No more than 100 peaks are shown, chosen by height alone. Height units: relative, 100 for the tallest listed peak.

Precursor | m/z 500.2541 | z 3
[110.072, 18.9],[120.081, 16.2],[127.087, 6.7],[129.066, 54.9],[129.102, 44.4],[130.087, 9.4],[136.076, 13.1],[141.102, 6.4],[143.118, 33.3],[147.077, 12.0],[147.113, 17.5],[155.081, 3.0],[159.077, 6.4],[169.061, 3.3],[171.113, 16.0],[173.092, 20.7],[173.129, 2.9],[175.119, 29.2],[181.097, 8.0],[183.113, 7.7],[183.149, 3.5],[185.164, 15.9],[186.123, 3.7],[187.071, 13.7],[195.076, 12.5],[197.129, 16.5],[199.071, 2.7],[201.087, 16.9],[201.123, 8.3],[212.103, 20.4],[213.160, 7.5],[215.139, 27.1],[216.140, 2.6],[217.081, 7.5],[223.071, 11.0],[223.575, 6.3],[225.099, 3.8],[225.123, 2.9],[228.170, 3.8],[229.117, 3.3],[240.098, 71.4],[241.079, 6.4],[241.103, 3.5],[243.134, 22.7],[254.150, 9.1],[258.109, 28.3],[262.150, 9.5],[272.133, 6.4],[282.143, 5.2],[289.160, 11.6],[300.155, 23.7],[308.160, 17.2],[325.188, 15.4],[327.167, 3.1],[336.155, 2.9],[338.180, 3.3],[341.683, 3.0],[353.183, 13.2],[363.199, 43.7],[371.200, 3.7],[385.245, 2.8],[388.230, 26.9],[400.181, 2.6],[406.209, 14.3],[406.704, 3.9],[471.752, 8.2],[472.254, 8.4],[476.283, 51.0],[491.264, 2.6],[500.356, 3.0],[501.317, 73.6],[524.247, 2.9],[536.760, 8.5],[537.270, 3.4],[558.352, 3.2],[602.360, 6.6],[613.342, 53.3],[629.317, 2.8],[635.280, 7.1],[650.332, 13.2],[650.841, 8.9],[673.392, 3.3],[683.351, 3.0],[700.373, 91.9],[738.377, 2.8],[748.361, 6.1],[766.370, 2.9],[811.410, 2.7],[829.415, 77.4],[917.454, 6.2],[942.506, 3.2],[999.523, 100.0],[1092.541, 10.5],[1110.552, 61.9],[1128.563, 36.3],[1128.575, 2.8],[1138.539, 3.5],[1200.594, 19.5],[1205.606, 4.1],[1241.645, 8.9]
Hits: {"EQIEGLESHLTSR": 0.99}
Monoisotopic mass: 1497.7423 Da; Precursor mass error: -1.2 ppm; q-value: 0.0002; Protein match: Endocytosis protein 3 (BJF96_g2368, A0A2J8E634); Residues: 368-380; Species: Verticillium dahliae; Precursor neutral mass: 1497.740 Da
Ion assignments:
y1	175.119
y2	262.150
y3	363.199
y4	476.283
y5	613.342
y6	700.373
y7	829.415
y8	942.506
y8²⁺	471.752
y9	999.523
y10	1128.563
y11	1241.645
b2	258.109
y6-NH3	683.351
y6-H2O²⁺	341.683
y7-H2O	811.410
y7-H2O²⁺	406.209
y7-NH3²⁺	406.704
y9-H2O²⁺	491.264
y10-H2O	1110.552
b2-H2O	240.098
b2-NH3	241.079
b3-H2O	353.183
internal-GL-CO	143.118
internal-EG-CO	159.077
internal-EG-H2O	169.061
internal-GL	171.113
internal-EG	187.071
internal-LT-H2O	197.129
internal-ES-H2O	199.071
internal-LT	215.139
internal-ES	217.081
internal-SH	225.099
internal-IE-H2O	225.123
internal-IE	243.134
internal-IEG-H2O	282.143
internal-IEG	300.155
internal-SHL	338.180
imm(H)	110.072
internal-LT 13C	216.140
b2-H2O 13C	241.103
y8²⁺ 13C	472.254

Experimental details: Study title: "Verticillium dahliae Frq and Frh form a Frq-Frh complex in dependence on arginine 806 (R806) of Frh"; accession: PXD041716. Derived from Verticillium dahliae JR2. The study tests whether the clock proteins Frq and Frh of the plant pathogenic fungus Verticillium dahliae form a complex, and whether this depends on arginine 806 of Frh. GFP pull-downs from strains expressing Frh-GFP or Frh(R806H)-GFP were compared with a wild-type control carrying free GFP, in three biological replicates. The enzyme used for digestion was trypsin. What were the spectra measured on? Q Exactive HF. The peak lists were processed by MaxQuant, which moves fragments of known charge to their 1+ m/z.